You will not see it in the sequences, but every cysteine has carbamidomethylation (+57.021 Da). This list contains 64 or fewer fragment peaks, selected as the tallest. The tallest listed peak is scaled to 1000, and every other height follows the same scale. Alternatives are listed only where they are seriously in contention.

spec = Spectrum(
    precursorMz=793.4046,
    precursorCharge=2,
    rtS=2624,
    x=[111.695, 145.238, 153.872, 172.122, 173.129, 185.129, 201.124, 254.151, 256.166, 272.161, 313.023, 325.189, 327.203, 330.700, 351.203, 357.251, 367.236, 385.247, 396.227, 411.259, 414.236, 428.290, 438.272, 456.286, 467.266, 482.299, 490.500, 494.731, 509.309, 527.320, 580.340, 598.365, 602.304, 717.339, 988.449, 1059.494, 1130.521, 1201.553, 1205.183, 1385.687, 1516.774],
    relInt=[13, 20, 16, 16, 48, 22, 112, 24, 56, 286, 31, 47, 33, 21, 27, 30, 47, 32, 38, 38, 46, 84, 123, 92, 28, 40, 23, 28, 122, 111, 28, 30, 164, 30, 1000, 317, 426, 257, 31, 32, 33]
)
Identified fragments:
173.129  a2
185.129  int LA
201.124  b2
254.151  b3-H2O
256.166  int ALA
272.161  b3
327.203  int ALAA
357.251  a4
367.236  b4-H2O
385.247  b4
428.290  a5
438.272  b5-H2O
456.286  b5
494.731  y9++
509.309  b6-H2O
527.320  b6
580.340  b7-H2O
598.365  b7
602.304  y5
717.339  y6
988.449  y9
1059.494  y10
1130.521  y11
1201.553  y12
1385.687  y14
Match: SLALAAAPSSN[+0.9840]GSPWR
P(correct): 0.99
Not ruled out: none
Modified residues: deamidation on N11
Molecular formula: C69H108N20O23
Calculated monoisotopic mass: 1584.7896 Da
Bond coverage: 8 of 15
Source protein: Large ribosomal subunit protein mL46 (MRPL46, Q9H2W6)
Location: 31-46
Taxon: Homo sapiens
Precursor neutral mass: 1584.795 Da
Order taken from the database: S1-L2, P8-S10, G12-R16

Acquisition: The sample was taken from Homo sapiens. Digestion: trypsin. Fragmentation technique: HCD.